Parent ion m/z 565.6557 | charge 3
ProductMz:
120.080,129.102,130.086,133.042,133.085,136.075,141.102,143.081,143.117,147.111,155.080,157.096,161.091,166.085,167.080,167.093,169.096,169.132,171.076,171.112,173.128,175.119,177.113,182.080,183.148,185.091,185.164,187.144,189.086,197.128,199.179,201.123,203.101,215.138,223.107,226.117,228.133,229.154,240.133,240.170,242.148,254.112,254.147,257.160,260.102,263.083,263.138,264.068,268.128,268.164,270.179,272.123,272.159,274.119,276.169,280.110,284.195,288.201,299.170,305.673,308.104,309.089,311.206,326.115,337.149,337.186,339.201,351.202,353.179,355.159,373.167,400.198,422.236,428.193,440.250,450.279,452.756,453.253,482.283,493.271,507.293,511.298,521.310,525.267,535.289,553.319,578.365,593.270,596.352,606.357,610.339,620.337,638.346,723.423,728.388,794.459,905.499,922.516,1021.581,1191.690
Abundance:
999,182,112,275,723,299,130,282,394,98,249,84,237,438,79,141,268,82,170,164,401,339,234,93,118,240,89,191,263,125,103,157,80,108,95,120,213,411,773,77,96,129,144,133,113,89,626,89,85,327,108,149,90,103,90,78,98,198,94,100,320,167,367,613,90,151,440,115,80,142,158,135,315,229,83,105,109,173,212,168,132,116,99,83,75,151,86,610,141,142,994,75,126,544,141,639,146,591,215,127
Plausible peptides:
- STTTIGLVQALGAH(cam)LR	90%
Calculated mass: 1693.9475 Da
Precursor mass error: -1.3 ppm
Cleavages seen: 11 of 15
Measured neutral mass: 1693.945 Da
Ion assignments: 175.119 y1, 288.201 y2, 482.283 y3, 553.319 y4, 610.339 y5, 305.673 y5^2+, 723.423 y6, 794.459 y7, 922.516 y8, 1021.581 y9, 511.298 y9^2+, 1191.690 y11, 596.352 y11^2+, 189.086 b2, 905.499 y8-17, 453.253 y8-17^2+, 171.076 b2-18, 272.123 b3-18, 373.167 b4-18, 161.091 a2, 242.148 int(ALG), 254.147 int(TIG-18), 270.179 int(GLV), 272.159 int(TIG), 284.195 int(IGL), 299.170 int(VQA)

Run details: Sample conditions: genotype: wild type. The peptides come from proteins digested with trypsin. Note that fragmentation was by HCD.